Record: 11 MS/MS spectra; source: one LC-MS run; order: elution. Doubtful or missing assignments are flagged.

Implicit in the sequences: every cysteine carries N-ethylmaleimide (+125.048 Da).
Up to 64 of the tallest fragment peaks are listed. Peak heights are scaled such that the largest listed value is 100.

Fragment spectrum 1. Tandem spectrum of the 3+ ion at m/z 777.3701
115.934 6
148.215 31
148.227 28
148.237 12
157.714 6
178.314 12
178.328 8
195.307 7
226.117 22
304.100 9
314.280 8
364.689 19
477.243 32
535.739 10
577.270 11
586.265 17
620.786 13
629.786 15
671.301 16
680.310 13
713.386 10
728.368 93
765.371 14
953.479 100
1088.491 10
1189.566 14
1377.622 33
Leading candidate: SSNRPSPSSSTTSTPQPGSSPQR
P(correct): 0.60
Also possible: -
Measured neutral mass: 2329.088 Da
Interpreted peaks: 953.479 (y9), 728.368 (y7), 1377.622 (b14), 477.243 (y9^2), 226.117 (int PQ), 364.689 (y7^2), 586.265 (b12-H2O^2), 629.786 (b13-H2O^2), 680.310 (b14-H2O^2), 1088.491 (b11)

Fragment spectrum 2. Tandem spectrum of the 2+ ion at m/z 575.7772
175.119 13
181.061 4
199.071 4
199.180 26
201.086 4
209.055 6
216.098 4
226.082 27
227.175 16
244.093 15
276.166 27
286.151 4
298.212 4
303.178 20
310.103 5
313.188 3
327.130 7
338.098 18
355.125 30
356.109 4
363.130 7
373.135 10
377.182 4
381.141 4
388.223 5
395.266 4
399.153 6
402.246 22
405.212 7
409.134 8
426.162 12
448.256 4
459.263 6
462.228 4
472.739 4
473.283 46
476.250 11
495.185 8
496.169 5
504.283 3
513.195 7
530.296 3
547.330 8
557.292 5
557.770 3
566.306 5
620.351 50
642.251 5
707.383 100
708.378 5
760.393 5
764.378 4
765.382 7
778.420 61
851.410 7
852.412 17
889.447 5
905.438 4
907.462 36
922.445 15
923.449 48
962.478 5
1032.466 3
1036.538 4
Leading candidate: ENEASFAVQR
P(correct): 0.99
Also possible: -
Modified residues: none
Monoisotopic mass: 1149.5415 Da
Precursor error: -1.4 ppm
Explained intensity: 58%
Measured neutral mass: 1149.540 Da
Interpreted peaks: 707.383 (y6), 778.420 (y7), 620.351 (y5), 473.283 (y4), 907.462 (y8), 355.125 (b3-H2O), 226.082 (b2-H2O), 402.246 (y3), 303.178 (y2), 244.093 (b2), 175.119 (y1), 426.162 (b4-H2O), 373.135 (b3), 513.195 (b5-H2O), 405.212 (int SFAV), 889.447 (y8-H2O), 286.151 (y2-NH3), 201.086 (int EA), 216.098 (a2), 377.182 (int ASFA), 356.109 (b3-NH3)

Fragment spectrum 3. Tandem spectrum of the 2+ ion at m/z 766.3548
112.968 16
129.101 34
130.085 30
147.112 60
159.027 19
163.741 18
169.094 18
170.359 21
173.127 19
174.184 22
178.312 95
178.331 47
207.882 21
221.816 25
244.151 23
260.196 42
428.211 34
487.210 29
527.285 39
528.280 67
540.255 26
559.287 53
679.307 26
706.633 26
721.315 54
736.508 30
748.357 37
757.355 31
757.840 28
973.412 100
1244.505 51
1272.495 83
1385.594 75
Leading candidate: SLREEENDCALK
P(correct): 0.90
Also possible: -
Modified residues: only the fixed ones
Monoisotopic mass: 1530.6984 Da
Precursor error: -2.2 ppm
Explained intensity: 49%
Measured neutral mass: 1530.695 Da
Interpreted peaks: 973.412 (b8), 1272.495 (b10), 1385.594 (b11), 147.112 (y1), 559.287 (y4), 1244.505 (a10), 260.196 (y2), 129.101 (y1-H2O), 757.355 (p-H2O^2), 130.085 (y1-NH3), 487.210 (b8^2), 757.840 (p-NH3^2), 173.127 (a2)

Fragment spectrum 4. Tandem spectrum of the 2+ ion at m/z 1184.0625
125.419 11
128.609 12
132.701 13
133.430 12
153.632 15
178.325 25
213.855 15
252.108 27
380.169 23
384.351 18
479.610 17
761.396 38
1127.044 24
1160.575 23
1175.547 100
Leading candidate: NHQVNGINQAMGVQDGSTNAGVR
P(correct): 0.60
Also possible: -
Measured neutral mass: 2366.110 Da
Interpreted peaks: 1175.547 (p-NH3^2), 761.396 (y8), 252.108 (b2), 1127.044 (y22^2), 380.169 (b3), 1160.575 (y12)

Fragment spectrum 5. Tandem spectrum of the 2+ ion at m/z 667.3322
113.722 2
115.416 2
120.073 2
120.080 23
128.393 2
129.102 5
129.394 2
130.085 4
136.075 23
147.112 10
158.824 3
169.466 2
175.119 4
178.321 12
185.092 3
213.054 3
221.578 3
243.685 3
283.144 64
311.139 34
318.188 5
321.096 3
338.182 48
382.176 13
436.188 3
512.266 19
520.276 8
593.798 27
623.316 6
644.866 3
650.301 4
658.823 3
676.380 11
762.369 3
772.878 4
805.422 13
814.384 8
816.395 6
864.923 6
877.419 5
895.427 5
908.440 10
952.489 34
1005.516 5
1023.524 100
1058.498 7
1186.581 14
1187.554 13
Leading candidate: FYAFERPFEK
P(correct): 0.99
Also possible: -
Modified residues: none
Monoisotopic mass: 1332.6503 Da
Precursor error: -0.3 ppm
Explained intensity: 74%
Measured neutral mass: 1332.650 Da
Interpreted peaks: 1023.524 (y8), 283.144 (a2), 311.139 (b2), 952.489 (y7), 593.798 (y9^2), 136.075 (Imm-Y), 120.080 (Imm-F), 512.266 (y8^2), 1186.581 (y9), 805.422 (y6), 382.176 (b3), 1187.554 (b9), 676.380 (y5), 147.112 (y1), 520.276 (y4), 814.384 (b6), 1058.498 (b8), 1005.516 (y8-H2O), 129.102 (y1-H2O), 130.085 (y1-NH3), 658.823 (p-NH3^2)

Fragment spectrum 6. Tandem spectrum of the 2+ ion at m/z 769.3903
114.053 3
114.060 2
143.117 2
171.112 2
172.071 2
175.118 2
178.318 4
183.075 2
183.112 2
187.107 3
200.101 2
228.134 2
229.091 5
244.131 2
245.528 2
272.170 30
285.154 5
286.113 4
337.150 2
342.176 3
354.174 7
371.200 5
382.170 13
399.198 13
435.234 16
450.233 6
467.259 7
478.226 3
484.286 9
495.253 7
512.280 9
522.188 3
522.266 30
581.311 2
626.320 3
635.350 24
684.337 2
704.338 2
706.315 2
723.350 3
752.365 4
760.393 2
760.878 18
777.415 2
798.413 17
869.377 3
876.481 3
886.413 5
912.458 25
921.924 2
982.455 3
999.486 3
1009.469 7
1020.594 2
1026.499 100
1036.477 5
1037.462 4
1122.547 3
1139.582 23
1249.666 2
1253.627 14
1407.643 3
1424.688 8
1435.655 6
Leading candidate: IGNNINNYLSYPR
P(correct): 0.99
Also possible: -
Modified residues: none
Monoisotopic mass: 1536.7685 Da
Precursor error: -1.6 ppm
Explained intensity: 80%
Measured neutral mass: 1536.766 Da
Interpreted peaks: 1026.499 (y8), 522.266 (y4), 272.170 (y2), 912.458 (y7), 635.350 (y5), 1139.582 (y9), 760.878 (p-NH3^2), 798.413 (y6), 435.234 (y3), 1253.627 (y10), 382.170 (b4-NH3), 399.198 (b4), 484.286 (a5), 512.280 (b5), 1424.688 (y12), 1009.469 (y8-NH3), 495.253 (b5-NH3), 285.154 (b3), 371.200 (a4), 229.091 (int NN), 286.113 (int GNN), 999.486 (b9-NH3), 626.320 (b6), 342.176 (int NNI), 478.226 (int NYLS), 1122.547 (y9-NH3), 175.118 (y1), 143.117 (a2), 704.338 (y12-NH3^2), 171.112 (b2), 228.134 (int NI), 684.337 (y11^2), 172.071 (int GN)

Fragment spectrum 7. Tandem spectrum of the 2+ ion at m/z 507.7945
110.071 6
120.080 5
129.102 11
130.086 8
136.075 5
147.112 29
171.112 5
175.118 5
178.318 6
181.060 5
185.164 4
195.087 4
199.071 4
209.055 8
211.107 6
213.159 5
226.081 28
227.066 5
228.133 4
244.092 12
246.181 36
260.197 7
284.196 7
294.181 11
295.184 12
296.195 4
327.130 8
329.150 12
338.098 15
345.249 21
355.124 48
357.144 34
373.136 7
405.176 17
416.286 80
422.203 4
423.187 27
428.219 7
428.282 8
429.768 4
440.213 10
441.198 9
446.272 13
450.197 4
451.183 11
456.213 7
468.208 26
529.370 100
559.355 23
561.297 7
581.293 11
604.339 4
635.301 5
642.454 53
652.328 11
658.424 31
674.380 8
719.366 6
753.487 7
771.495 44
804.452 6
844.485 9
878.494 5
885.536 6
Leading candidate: ENELLAVVK
P(correct): 0.99
Also possible: -
Modified residues: none
Monoisotopic mass: 1013.5757 Da
Precursor error: -1.2 ppm
Explained intensity: 58%
Measured neutral mass: 1013.574 Da
Interpreted peaks: 529.370 (y5), 416.286 (y4), 642.454 (y6), 355.124 (b3-H2O), 771.495 (y7), 246.181 (y2), 147.112 (y1), 226.081 (b2-H2O), 468.208 (b4-H2O), 345.249 (y3), 244.092 (b2), 581.293 (b5-H2O), 129.102 (y1-H2O), 652.328 (b6-H2O), 130.086 (y1-NH3), 284.196 (int LAV), 373.136 (b3), 753.487 (y7-H2O), 885.536 (y8), 171.112 (int AV), 227.066 (b2-NH3)

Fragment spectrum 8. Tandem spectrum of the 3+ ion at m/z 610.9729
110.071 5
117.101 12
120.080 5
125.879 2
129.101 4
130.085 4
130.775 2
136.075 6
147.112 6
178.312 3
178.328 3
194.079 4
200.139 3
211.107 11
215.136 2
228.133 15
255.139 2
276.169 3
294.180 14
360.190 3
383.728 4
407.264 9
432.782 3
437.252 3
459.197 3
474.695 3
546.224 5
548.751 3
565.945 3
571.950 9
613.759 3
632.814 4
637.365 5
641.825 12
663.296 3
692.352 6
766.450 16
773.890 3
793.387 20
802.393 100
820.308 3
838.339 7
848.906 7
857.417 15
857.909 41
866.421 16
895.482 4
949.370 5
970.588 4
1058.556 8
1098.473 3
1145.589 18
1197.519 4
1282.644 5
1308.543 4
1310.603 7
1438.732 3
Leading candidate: VQGYTHSYEPYVIFK
P(correct): 0.99
Also possible: -
Modified residues: none
Monoisotopic mass: 1829.8988 Da
Precursor error: -1.1 ppm
Explained intensity: 77%
Measured neutral mass: 1829.897 Da
Interpreted peaks: 802.393 (y13^2), 857.909 (y14-NH3^2), 793.387 (y13-H2O^2), 1145.589 (y9), 866.421 (y14^2), 766.450 (y6), 228.133 (b2), 857.417 (y14-H2O^2), 294.180 (y2), 641.825 (y10^2), 211.107 (b2-NH3), 407.264 (y3), 1058.556 (y8), 692.352 (y11^2), 147.112 (y1), 136.075 (Imm-Y), 110.071 (Imm-H), 120.080 (Imm-F), 1282.644 (y10), 895.482 (y7), 383.728 (y6^2), 632.814 (y10-H2O^2), 1308.543 (b11-NH3), 130.085 (y1-NH3), 129.101 (y1-H2O), 663.296 (b11^2), 360.190 (int PYV), 459.197 (int GYTH), 773.890 (y12^2), 276.169 (y2-H2O), 200.139 (a2)

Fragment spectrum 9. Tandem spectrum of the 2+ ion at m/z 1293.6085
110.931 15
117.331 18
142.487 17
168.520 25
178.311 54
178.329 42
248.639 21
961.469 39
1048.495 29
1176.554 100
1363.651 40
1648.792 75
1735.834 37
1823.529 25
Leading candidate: FSPTSPAYSPTSPAFSPASPSYSPR
P(correct): 0.90
Also possible: -
Modified residues: none
Monoisotopic mass: 2585.2074 Da
Precursor error: -1.9 ppm
Explained intensity: 60%
Measured neutral mass: 2585.202 Da
Interpreted peaks: 1176.554 (y23^2), 1648.792 (y16), 1363.651 (y13), 961.469 (y9), 1735.834 (y17), 1048.495 (y10)

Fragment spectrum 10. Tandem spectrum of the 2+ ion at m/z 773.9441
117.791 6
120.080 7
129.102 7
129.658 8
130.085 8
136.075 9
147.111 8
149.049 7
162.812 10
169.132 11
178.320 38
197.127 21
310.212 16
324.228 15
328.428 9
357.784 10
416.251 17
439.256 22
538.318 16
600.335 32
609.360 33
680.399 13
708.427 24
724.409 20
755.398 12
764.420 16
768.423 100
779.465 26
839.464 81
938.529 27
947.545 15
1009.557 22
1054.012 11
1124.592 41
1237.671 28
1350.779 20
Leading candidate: VPLLDAVAPAPSPATK
P(correct): 0.99
Also possible: -
Modified residues: none
Monoisotopic mass: 1545.8766 Da
Precursor error: -1.9 ppm
Explained intensity: 79%
Protein match: BY PROTMAP: gi|472581057|gb|EMS18812.1| ubiquitin-protein ligase Sel1/Ubx2 [Rhodosporidium toruloides NP11] gi|647403173|emb|CDR49331.1| RHTO0S25e01464g1_1 [Rhodosporidium toruloides] (FGENESH: predicted gene_9.370, A0A0K3CJR6)
Measured neutral mass: 1545.874 Da
Interpreted peaks: 768.423 (y8), 839.464 (y9), 1124.592 (y12), 609.360 (b6), 600.335 (y6), 1237.671 (y13), 938.529 (y10), 779.465 (b8), 708.427 (b7), 439.256 (int PLLD), 1009.557 (y11), 197.127 (b2), 724.409 (y15^2), 1350.779 (y14), 416.251 (y4), 310.212 (b3), 538.318 (b5), 324.228 (int PLL), 947.545 (b10), 169.132 (a2), 130.085 (y1-NH3), 147.111 (y1), 129.102 (y1-H2O)

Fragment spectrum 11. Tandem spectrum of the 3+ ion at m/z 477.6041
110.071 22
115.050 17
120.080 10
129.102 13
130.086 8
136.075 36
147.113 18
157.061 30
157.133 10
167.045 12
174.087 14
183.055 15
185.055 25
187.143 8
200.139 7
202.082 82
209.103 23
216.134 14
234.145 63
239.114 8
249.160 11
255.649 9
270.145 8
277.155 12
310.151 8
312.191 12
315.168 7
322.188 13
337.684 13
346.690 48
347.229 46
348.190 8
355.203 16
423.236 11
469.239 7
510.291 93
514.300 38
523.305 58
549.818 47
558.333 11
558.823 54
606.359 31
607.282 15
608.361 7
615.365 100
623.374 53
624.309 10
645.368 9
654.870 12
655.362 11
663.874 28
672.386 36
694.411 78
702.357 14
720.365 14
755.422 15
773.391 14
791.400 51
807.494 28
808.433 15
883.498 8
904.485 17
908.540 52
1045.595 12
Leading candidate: SNLAHTIALYLSK
P(correct): 0.99
Also possible: -
Modified residues: none
Monoisotopic mass: 1429.7929 Da
Precursor error: -1.7 ppm
Explained intensity: 79%
Measured neutral mass: 1429.790 Da
Interpreted peaks: 615.365 (y11^2), 510.291 (y4), 202.082 (b2), 694.411 (y6), 234.145 (y2), 523.305 (y9^2), 558.823 (y10^2), 623.374 (y5), 908.540 (y8), 791.400 (b8-NH3), 549.818 (y10-H2O^2), 347.229 (y3), 514.300 (y9-H2O^2), 136.075 (Imm-Y), 672.386 (y12^2), 807.494 (y7), 663.874 (y12-NH3^2), 185.055 (b2-NH3), 209.103 (int AH), 110.071 (Imm-H), 147.113 (y1), 904.485 (b9-NH3), 607.282 (b6-NH3), 808.433 (b8), 720.365 (b7-NH3), 174.087 (a2), 216.134 (y2-H2O), 129.102 (y1-H2O), 322.188 (int LAH), 312.191 (y5^2), 1045.595 (y9), 277.155 (int LY), 423.236 (int LAHT), 249.160 (int LY-CO), 624.309 (b6), 255.649 (y4^2), 348.190 (int ALY), 310.151 (int AHT), 239.114 (int HT), 130.086 (y1-NH3), 315.168 (b3)

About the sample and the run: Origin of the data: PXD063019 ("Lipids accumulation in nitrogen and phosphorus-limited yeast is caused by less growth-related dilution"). Species listed for the study: Yarrowia lipolytica and Rhodotorula toruloides. Sample details: strain: IFO0880; material: cells; method: label-free data-dependent acquisition, Orbitrap Fusion Lumos. Peptides were generated by digestion with trypsin. Note that fragmentation was by HCD.